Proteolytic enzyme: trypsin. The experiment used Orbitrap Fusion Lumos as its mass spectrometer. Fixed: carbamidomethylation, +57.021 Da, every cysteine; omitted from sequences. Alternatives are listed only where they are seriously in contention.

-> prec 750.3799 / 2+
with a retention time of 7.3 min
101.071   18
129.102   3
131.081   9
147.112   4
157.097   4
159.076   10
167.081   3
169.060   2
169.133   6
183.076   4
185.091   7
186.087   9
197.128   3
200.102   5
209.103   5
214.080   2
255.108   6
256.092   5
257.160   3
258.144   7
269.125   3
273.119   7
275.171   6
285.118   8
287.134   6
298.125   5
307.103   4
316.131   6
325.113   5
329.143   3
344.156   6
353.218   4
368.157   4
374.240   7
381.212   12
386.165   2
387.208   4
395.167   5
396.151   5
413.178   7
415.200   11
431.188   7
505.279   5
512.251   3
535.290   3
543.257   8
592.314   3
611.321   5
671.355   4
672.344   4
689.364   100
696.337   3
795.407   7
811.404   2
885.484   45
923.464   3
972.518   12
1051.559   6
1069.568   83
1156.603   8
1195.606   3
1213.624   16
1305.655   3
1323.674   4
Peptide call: AAQGSP[+15.9949]SPVPSMVQK (confidence 0.99)
Mods: oxidation on P6 | Chemical formula: C63H106N18O22S | Theoretical neutral mass: 1498.7450 Da | Mass error: +0.2 ppm | Share of listed intensity explained: 50% | Backbone bonds with an ion: 8 of 14 | Precursor neutral mass: 1498.745 Da
Peak annotations: immonium Q = 101.071; y1-H2O+ = 129.102; y1+ = 147.112; QGS-H2O internal = 255.108; y2-H2O+ = 257.160; y2-NH3+ = 258.144; QGS internal = 273.119; y2+ = 275.171; PSM internal = 316.131; AQGS internal = 344.156; y3+ = 374.240; SPVP internal = 381.212; QGSP[+15.9949] internal = 386.165; VPSM internal = 415.200; y4+ = 505.279; PVPSM internal = 512.251; PSMVQ internal = 543.257; y5+ = 592.314; PVPSMV internal = 611.321; y6-H2O+ = 671.355; y6-NH3+ = 672.344; y6+ = 689.364; y8+ = 885.484; y9+ = 972.518